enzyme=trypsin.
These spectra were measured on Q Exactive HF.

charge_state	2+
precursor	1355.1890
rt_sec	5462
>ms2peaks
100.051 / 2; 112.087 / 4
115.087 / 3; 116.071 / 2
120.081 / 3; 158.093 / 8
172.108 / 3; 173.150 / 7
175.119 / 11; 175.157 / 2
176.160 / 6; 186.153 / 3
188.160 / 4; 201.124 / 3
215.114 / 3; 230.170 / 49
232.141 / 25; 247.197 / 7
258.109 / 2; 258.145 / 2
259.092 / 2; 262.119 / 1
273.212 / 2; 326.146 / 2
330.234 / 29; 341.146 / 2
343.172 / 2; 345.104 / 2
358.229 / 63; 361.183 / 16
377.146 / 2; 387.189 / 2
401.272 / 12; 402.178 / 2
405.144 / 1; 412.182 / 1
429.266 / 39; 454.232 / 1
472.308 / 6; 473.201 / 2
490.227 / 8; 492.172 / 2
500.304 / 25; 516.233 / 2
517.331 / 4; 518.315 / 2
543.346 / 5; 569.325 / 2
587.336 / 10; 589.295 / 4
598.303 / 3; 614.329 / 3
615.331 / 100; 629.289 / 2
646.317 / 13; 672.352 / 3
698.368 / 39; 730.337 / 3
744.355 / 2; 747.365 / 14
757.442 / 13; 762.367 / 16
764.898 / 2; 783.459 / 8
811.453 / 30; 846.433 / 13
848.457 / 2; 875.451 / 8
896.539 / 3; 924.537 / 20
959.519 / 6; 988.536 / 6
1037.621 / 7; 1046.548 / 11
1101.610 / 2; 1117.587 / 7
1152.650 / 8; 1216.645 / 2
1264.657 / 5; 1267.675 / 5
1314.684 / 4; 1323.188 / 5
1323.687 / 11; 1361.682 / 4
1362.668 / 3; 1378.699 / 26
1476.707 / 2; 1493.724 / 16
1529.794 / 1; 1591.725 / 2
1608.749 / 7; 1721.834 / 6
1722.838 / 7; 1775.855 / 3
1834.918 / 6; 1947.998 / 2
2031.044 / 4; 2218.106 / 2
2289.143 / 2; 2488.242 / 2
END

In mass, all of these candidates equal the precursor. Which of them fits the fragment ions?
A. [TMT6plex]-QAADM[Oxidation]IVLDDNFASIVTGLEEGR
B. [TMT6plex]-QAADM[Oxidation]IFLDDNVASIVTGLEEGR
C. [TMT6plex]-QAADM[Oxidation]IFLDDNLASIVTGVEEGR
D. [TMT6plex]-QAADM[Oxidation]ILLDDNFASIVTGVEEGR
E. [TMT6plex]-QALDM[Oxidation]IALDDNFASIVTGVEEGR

Option D, [TMT6plex]-QAADM[Oxidation]ILLDDNFASIVTGVEEGR. Matched ions (b and y): 12 for A, 12 for B, 19 for C, 27 for D and 21 for E.

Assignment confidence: very strong
Assignments:
- imm(R-NH3), 112.087
- imm(F), 120.081
- y1-NH3, 158.093
- y1, 175.119
- SI internal, 201.124
- y2-NH3, 215.114
- intact tag, 230.170
- y2, 232.141
- AAD internal, 258.109
- VTG internal, 258.145
- EE internal, 259.092
- NF internal, 262.119
- a1, 330.234
- y3-H2O, 343.172
- DDN internal, 345.104
- b1, 358.229
- y3, 361.183
- DNF internal, 377.146
- TGVE internal, 387.189
- a2, 401.272
- AADM[Oxidation] internal, 405.144
- b2, 429.266
- a3, 472.308
- y4-NH3, 473.201
- y4, 490.227
- DDNF internal, 492.172
- b3, 500.304
- a4, 587.336
- y5, 589.295
- b4-NH3, 598.303
- b4, 615.331
- y6-NH3, 629.289
- y6, 646.317
- b5-CH4SO, 698.368
- y7-NH3, 730.337
- b5-H2O, 744.355
- y7, 747.365
- b5, 762.367
- b6-CH4SO, 811.453
- y8, 846.433
- b6, 875.451
- b7-CH4SO, 924.537
- y9, 959.519
- b7, 988.536
- b8-CH4SO, 1037.621
- y10, 1046.548
- b8, 1101.610
- y11, 1117.587
- b9-CH4SO, 1152.650
- b9, 1216.645
- y12, 1264.657
- b10-CH4SO, 1267.675
- precursor-CH4SO++, 1323.188
- precursor-CH4SO++ isotope, 1323.687
- y13-NH3, 1361.682
- y13, 1378.699
- y14-NH3, 1476.707
- y14, 1493.724
- y15-NH3, 1591.725
- y15, 1608.749
- y16, 1721.834
- y16 isotope, 1722.838
- y17, 1834.918
- y18, 1947.998
- y19-CH4SO, 2031.044